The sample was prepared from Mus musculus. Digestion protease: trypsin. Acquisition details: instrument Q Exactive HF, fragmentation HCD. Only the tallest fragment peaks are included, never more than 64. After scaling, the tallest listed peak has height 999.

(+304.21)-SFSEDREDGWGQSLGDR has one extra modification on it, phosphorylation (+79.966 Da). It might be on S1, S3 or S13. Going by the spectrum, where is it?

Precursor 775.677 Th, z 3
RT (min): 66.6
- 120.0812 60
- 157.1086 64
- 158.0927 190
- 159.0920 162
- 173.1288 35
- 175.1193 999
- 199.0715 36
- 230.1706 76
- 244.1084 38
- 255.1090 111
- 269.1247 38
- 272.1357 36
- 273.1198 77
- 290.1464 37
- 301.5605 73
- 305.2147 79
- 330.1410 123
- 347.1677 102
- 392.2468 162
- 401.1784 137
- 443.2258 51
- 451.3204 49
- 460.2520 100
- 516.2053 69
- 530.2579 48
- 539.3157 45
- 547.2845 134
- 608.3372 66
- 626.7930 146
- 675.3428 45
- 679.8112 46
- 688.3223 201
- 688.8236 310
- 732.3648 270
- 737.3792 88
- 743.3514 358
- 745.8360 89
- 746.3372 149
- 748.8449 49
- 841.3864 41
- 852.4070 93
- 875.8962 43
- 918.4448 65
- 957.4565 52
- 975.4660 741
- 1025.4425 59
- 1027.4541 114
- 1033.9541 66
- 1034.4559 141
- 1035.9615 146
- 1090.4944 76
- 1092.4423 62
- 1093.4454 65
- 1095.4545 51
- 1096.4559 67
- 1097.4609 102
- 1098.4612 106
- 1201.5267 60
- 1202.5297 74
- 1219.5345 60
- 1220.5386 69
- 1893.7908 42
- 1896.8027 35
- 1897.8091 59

Compatible with b_1 at 392.2468 and b_2 at 539.3157: S3. Not compatible: S1. A fit to y_12++ at 688.3223, y_7 at 732.3648 and y_9 at 975.4660 is obtained with S3 and not with S13. The modification is on S3: (+304.21)-SFS(+79.97)EDREDGWGQSLGDR.

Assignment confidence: 0.99
Matched peaks:
mz,ion
120.0812,immonium F
157.1086,y_1-H2O
158.0927,y_1-NH3
159.0920,immonium W
175.1193,y_1
244.1084,int(GW)
272.1357,y_2-H2O
273.1198,y_2-NH3
290.1464,y_2
305.2147,whole tag
330.1410,y_3-NH3
347.1677,y_3
392.2468,b_1
401.1784,int(EDR)
443.2258,y_4-NH3
460.2520,y_4
516.2053,int(DRED)
530.2579,y_5-NH3
539.3157,b_2
547.2845,y_5
608.3372,b_3-H3PO4
626.7930,b_8-H3PO4++
675.3428,y_6
679.8112,y_12-NH3++
688.3223,y_12++
688.8236,y_12++ M+1
732.3648,y_7
737.3792,b_4-H3PO4
745.8360,y_13++
746.3372,y_13++ M+1
852.4070,b_5-H3PO4
918.4448,y_8
957.4565,y_9-H2O
975.4660,y_9
1090.4944,y_10
1201.5267,y_11-H2O
1202.5297,y_11-H2O M+1
1219.5345,y_11
1220.5386,y_11 M+1